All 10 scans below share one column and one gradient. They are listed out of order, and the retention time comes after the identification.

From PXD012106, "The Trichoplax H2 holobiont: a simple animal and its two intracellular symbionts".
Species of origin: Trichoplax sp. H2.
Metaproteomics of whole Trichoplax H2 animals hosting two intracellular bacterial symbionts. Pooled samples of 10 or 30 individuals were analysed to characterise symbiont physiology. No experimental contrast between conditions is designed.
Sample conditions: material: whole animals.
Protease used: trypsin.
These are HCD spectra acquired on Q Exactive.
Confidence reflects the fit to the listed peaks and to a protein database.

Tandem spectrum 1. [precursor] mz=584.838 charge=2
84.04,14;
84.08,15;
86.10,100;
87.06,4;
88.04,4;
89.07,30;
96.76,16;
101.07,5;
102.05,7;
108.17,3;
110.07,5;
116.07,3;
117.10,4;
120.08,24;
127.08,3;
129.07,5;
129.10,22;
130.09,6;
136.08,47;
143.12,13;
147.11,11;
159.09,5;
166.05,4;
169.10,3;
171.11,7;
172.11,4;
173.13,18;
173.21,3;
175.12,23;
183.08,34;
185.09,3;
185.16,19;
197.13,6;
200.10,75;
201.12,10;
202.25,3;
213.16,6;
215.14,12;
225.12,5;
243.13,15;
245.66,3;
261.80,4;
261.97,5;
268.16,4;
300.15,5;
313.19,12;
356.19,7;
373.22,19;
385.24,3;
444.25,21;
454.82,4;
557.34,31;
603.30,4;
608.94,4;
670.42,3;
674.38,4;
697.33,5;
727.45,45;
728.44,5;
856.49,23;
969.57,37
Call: AQLEGIIAPTR [99%]
Fragment ions: 175.12 = y1; 373.22 = y3; 444.25 = y4; 557.34 = y5; 670.42 = y6; 727.45 = y7; 856.49 = y8; 969.57 = y9; 200.10 = b2; 313.19 = b3; 356.19 = y3-NH3; 183.08 = b2-NH3; 172.11 = a2; 143.12 = int GI-CO; 169.10 = int AP; 171.11 = int GI; 215.14 = int LE-CO; 225.12 = int LE-H2O; 243.13 = int LE; 300.15 = int LEG; 84.04 = Imm-E-H2O; 86.10 = Imm-L/I; 101.07 = Imm-Q; 102.05 = Imm-E
RT: 161.0 min

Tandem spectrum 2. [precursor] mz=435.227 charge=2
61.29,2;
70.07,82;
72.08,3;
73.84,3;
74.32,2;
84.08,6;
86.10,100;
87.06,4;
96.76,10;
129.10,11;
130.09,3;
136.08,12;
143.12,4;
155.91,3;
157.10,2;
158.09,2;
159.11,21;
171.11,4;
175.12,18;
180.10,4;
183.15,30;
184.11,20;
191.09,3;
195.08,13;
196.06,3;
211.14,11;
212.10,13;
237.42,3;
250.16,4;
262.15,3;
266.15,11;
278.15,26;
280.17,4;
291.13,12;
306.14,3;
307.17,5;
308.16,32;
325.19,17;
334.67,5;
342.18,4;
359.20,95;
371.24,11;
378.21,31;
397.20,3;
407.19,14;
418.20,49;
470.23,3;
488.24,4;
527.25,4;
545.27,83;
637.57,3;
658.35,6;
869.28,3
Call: NPIGEPSR [99%]
Fragment ions: 175.12 = y1; 262.15 = y2; 359.20 = y3; 488.24 = y4; 545.27 = y5; 658.35 = y6; 378.21 = y7++; 212.10 = b2; 325.19 = b3; 158.09 = y1-NH3; 342.18 = y3-NH3; 470.23 = y4-H2O; 527.25 = y5-H2O; 195.08 = b2-NH3; 307.17 = b3-H2O; 308.16 = b3-NH3; 87.06 = a1; 184.11 = a2; 143.12 = int IG-CO; 171.11 = int IG; 183.15 = int PI-CO; 211.14 = int PI; 70.07 = Imm-P; 86.10 = Imm-L/I
RT: 48.9 min

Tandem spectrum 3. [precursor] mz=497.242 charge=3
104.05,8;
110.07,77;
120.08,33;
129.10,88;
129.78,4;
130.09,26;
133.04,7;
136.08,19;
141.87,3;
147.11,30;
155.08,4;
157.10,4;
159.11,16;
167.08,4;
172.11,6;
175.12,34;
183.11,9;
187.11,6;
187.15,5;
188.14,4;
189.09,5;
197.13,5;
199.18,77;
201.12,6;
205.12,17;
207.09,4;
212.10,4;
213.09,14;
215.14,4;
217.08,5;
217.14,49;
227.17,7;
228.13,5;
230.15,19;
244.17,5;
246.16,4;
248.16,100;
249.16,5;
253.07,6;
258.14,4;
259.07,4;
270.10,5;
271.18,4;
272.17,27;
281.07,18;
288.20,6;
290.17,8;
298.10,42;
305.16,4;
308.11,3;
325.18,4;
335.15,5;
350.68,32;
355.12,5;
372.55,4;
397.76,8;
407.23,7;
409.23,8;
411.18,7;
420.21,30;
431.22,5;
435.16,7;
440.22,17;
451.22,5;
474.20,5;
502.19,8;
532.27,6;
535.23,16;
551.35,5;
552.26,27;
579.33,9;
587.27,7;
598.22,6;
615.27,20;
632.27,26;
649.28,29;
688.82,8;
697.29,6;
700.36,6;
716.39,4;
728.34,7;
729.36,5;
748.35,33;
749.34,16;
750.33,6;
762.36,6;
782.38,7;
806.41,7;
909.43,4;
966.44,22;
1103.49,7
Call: IIC(+57.02)HGFLNDGDTK [99%]
Fragment ions: 147.11 = y1; 248.16 = y2; 420.21 = y4; 535.23 = y5; 649.28 = y6; 762.36 = y7; 909.43 = y8; 966.44 = y9; 552.26 = y10++; 632.27 = y11++; 688.82 = y12++; 227.17 = b2; 728.34 = b6; 129.10 = y1-H2O; 130.09 = y1-NH3; 230.15 = y2-H2O; 199.18 = a2; 189.09 = int DT-CO; 217.08 = int DT; 228.13 = int LN; 270.10 = int C(+57.02)H-CO; 298.10 = int C(+57.02)H; 355.12 = int C(+57.02)HG; 411.18 = int IC(+57.02)H; 502.19 = int C(+57.02)HGF; 110.07 = Imm-H; 120.08 = Imm-F; 133.04 = Imm-C(cam)
RT: 107.5 min

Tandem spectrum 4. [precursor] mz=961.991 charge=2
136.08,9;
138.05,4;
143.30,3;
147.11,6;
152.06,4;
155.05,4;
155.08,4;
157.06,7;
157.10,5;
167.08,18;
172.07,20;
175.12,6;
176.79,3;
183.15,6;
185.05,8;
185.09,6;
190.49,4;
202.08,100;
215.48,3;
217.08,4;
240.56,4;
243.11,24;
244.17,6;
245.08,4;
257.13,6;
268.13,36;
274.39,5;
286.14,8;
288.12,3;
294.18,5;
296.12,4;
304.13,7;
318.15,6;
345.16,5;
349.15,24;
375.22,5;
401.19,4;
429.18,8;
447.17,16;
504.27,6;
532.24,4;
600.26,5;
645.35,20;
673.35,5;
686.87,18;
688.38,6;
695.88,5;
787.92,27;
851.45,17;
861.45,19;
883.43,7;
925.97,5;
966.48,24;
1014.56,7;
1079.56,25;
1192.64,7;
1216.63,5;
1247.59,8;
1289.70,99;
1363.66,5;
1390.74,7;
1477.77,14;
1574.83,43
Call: SNFPSTPLLDYAIEVEK [99%]
Fragment ions: 147.11 = y1; 375.22 = y3; 504.27 = y4; 688.38 = y6; 851.45 = y7; 966.48 = y8; 1079.56 = y9; 1192.64 = y10; 1289.70 = y11; 645.35 = y11++; 1390.74 = y12; 695.88 = y12++; 1477.77 = y13; 1574.83 = y14; 787.92 = y14++; 861.45 = y15++; 202.08 = b2; 349.15 = b3; 686.87 = y12-H2O++; 185.05 = b2-NH3; 429.18 = b4-NH3; 157.10 = int PS-CO; 167.08 = int PS-H2O; 185.09 = int PS; 268.13 = int PST-H2O; 286.14 = int PST; 673.35 = int PLLDYA; 136.08 = Imm-Y
RT: 380.2 min

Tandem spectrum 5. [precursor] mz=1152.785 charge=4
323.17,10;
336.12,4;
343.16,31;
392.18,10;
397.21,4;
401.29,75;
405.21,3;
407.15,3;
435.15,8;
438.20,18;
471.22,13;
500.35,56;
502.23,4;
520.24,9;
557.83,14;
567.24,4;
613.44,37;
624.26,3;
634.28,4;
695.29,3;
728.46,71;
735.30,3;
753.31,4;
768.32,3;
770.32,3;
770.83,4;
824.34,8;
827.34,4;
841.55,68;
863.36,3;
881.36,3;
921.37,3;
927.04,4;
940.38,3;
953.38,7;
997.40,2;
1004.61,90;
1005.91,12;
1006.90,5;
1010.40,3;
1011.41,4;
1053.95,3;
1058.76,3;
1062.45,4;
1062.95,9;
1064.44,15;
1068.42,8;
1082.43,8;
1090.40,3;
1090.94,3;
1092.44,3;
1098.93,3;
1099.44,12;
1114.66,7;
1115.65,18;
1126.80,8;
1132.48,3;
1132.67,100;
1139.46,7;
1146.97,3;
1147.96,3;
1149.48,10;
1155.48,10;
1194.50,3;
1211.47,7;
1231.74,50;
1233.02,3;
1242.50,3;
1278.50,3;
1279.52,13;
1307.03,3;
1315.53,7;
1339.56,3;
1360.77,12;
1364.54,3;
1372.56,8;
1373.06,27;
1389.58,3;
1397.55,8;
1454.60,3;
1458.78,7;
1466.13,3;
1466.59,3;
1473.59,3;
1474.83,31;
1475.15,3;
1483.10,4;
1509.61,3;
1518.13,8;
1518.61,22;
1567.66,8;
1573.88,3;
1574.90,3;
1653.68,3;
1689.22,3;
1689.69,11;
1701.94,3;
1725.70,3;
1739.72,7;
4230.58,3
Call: GEPPQDEQEEEEKEANNQDIGDFDYGAVNEVQYLDIVLLR [99%]
Fragment ions: 401.29 = y3; 500.35 = y4; 613.44 = y5; 728.46 = y6; 841.55 = y7; 1004.61 = y8; 1132.67 = y9; 1231.74 = y10; 1360.77 = y11; 1474.83 = y12; 1573.88 = y13; 1701.94 = y15; 624.26 = b6; 753.31 = b7; 881.36 = b8; 1010.40 = b9; 1139.46 = b10; 1397.55 = b12; 1725.70 = b15; 863.36 = b15++; 1098.93 = b19++; 1155.48 = b20++; 1372.56 = b24++; 1518.13 = b27++; 1567.66 = b28++; 1689.22 = b30++; 1114.66 = y9-H2O; 1115.65 = y9-NH3; 557.83 = y9-H2O++; 735.30 = b7-H2O; 1146.97 = b20-NH3++; 1233.02 = b22-NH3++; 1473.59 = b26-H2O++; 1509.61 = b27-NH3++; 323.17 = int PPQ; 336.12 = int DYG; 343.16 = int VNE; 392.18 = int YLD; 405.21 = int QYL; 407.15 = int DYGA; 435.15 = int GDFD; 438.20 = int PPQD; 471.22 = int NQDI; 520.24 = int EVQY; 567.24 = int PPQDE; 695.29 = int PPQDEQ; 1011.41 = b9 M+1
RT: 400.7 min

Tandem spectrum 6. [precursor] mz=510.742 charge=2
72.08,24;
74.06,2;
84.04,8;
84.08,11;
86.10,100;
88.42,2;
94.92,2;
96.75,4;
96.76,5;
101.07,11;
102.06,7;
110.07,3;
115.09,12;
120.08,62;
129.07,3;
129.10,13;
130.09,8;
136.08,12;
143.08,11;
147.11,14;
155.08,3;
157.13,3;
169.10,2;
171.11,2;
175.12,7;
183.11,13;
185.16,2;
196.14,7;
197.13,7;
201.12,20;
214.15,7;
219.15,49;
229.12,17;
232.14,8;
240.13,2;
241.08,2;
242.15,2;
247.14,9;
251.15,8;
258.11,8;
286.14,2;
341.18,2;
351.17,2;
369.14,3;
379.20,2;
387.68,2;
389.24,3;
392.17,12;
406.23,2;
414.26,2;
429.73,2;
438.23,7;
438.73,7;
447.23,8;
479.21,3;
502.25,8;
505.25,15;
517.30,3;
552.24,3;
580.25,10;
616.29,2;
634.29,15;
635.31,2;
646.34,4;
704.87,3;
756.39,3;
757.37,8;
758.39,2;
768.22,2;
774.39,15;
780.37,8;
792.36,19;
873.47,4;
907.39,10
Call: LDGTELC(+57.02)GR [99%]
Fragment ions: 175.12 = y1; 232.14 = y2; 392.17 = y3; 505.25 = y4; 634.29 = y5; 792.36 = y7; 907.39 = y8; 229.12 = b2; 286.14 = b3; 387.68 = y7-H2O++; 201.12 = a2; 74.06 = Imm-T; 84.04 = Imm-E-H2O; 86.10 = Imm-L/I; 102.06 = Imm-E
RT: 79.5 min

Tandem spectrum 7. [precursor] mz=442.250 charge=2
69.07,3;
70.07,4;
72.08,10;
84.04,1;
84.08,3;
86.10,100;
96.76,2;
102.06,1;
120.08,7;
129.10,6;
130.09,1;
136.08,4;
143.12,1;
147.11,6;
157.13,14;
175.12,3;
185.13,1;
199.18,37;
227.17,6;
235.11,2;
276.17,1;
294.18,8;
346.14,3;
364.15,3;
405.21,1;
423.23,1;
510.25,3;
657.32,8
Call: IIFSEFK [99%]
Fragment ions: 147.11 = y1; 294.18 = y2; 423.23 = y3; 510.25 = y4; 657.32 = y5; 227.17 = b2; 129.10 = y1-H2O; 130.09 = y1-NH3; 276.17 = y2-H2O; 405.21 = y3-H2O; 199.18 = a2; 235.11 = int FS; 346.14 = int FSE-H2O; 364.15 = int FSE; 84.04 = Imm-E-H2O; 84.08 = Imm-K-NH3; 86.10 = Imm-L/I; 102.06 = Imm-E; 120.08 = Imm-F
RT: 178.4 min

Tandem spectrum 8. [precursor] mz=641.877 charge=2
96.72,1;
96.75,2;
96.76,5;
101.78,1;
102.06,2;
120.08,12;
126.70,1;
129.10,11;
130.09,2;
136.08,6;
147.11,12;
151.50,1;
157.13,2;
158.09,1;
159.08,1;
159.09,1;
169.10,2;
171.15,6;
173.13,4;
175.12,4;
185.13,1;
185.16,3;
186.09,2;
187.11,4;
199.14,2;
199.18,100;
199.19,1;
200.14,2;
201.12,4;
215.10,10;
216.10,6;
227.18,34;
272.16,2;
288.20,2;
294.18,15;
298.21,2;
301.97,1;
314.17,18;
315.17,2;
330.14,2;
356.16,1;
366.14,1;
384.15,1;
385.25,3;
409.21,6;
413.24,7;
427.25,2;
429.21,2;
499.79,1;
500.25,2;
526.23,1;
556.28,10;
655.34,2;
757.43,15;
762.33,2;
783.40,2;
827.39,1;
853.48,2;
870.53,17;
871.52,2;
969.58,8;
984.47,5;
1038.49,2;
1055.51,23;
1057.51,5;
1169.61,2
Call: VDVVINNAGILR [99%]
Fragment ions: 175.12 = y1; 288.20 = y2; 757.43 = y7; 969.58 = y9; 215.10 = b2; 314.17 = b3; 413.24 = b4; 158.09 = y1-NH3; 853.48 = y8-NH3; 187.11 = a2; 385.25 = a4
RT: 209.8 min

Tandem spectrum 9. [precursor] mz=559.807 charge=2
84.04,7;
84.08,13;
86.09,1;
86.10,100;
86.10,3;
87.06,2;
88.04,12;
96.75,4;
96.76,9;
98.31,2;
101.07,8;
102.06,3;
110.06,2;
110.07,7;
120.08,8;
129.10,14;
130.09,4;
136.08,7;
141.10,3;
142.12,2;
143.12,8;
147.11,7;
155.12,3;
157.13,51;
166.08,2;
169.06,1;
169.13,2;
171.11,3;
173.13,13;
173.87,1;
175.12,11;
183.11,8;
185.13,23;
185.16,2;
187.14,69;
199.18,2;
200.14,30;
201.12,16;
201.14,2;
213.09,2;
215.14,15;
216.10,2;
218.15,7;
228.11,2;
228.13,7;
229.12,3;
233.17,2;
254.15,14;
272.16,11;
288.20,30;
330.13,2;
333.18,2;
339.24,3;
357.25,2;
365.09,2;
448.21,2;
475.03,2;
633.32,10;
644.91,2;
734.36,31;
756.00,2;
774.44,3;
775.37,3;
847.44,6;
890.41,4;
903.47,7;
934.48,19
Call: ALSLTTEDLR [99%]
Fragment ions: 175.12 = y1; 288.20 = y2; 633.32 = y5; 734.36 = y6; 934.48 = y8; 185.13 = b2; 272.16 = b3; 254.15 = b3-H2O; 157.13 = a2; 173.13 = int LS-CO; 183.11 = int LS-H2O; 187.14 = int LT-CO; 201.12 = int LS; 215.14 = int LT; 229.12 = int DL; 84.04 = Imm-E-H2O; 86.10 = Imm-L/I; 88.04 = Imm-D; 102.06 = Imm-E
RT: 159.0 min

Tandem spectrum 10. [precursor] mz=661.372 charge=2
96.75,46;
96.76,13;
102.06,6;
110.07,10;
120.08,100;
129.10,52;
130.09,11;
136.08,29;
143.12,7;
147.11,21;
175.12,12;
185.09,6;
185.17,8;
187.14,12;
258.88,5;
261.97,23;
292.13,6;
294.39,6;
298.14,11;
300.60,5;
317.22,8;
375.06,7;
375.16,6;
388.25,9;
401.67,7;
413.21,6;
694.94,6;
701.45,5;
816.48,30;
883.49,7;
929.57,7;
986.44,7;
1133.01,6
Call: GSFTIDSLIAGIK [99%]
Fragment ions: 147.11 = y1; 317.22 = y3; 388.25 = y4; 701.45 = y7; 816.48 = y8; 929.57 = y9; 292.13 = b3; 129.10 = y1-H2O; 130.09 = y1-NH3; 375.16 = b4-H2O; 120.08 = Imm-F
RT: 362.1 min